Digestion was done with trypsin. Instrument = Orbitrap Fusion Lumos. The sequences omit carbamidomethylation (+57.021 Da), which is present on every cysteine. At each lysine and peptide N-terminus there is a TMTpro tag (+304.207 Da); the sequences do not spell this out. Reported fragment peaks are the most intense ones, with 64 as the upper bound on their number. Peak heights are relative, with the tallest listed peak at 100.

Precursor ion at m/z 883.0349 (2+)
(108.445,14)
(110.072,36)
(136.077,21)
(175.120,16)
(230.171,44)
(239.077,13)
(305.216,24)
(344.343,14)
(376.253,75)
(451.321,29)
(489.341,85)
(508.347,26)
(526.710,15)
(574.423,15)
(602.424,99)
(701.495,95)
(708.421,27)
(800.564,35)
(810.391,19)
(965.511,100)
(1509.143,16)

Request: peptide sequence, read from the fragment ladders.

The precursor has m/z 883.0349 and charge 2+, which gives a neutral mass of 1764.055 Da.

y series, C-terminal residue first, counted from water plus a proton (19.018):
y1 451.321: +432.303 = K(+304.21)
y2 508.347: +57.026 = G
y4 708.421: +200.074 = a gap that could be A + E
y6 965.511: +257.090 = a gap that could be C(+57.02) + P, or E + Q
The gap from the last y ion to the whole peptide (MH+) is 799.55, which corresponds to a gap that this step does not resolve

b ions read from the N-terminal end; the starting point is a proton (1.007):
b1 376.253: +375.246 = A with the terminal +304.21
b2 489.341: +113.088 = L/I
b3 602.424: +113.083 = L/I
b4 701.495: +99.071 = V
b5 800.564: +99.069 = V

What the steps support is ALLVV<gap 257.090><gap 200.074>GK; they leave the rest open. Mass does not tell L from I, so L stands for either.

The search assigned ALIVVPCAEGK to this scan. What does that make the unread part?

The gap of 257.090 is PC(cam), calculated 257.083.
The gap of 200.074 is AE, calculated 200.080.
Its calculated mass is 1764.046 Da, and the precursor gives 1764.055.

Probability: 99%
Identified fragments: 451.321 [y1] | 508.347 [y2] | 708.421 [y4] | 965.511 [y6] | 376.253 [b1] | 489.341 [b2] | 602.424 [b3] | 701.495 [b4] | 800.564 [b5] | 574.423 [a3] | 305.216 [whole tag]